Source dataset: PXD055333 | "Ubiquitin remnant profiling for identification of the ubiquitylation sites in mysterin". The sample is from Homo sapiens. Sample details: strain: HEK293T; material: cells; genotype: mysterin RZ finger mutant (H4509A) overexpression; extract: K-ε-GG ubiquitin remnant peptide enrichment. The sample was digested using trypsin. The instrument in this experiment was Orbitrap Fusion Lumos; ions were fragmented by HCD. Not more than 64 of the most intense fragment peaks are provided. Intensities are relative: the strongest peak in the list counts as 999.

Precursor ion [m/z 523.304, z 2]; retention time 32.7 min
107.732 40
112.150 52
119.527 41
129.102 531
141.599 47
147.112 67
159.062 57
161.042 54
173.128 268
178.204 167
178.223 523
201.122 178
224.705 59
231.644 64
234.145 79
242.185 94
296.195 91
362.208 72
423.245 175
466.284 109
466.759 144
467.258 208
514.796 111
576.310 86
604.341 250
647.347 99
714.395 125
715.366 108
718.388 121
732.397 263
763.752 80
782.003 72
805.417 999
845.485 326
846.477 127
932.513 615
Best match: ISLQK(gg)QSK (prob. 99%)
Mods: a diglycine remnant of ubiquitin on K5
Elemental formula: C44H80N14O15
Monoisotopic mass: 1044.5928 Da
Order not fixed by the main ion series: none
Ion assignments: 129.102 y1-H2O, 147.112 y1, 173.128 a2, 201.122 b2, 234.145 y2, 296.195 b3-H2O, 362.208 y3, 423.245 y6²⁺, 466.759 y7²⁺, 514.796 precursor-NH3²⁺, 604.341 y4, 714.395 y5-H2O, 715.366 y5-NH3, 732.397 y5, 845.485 y6, 932.513 y7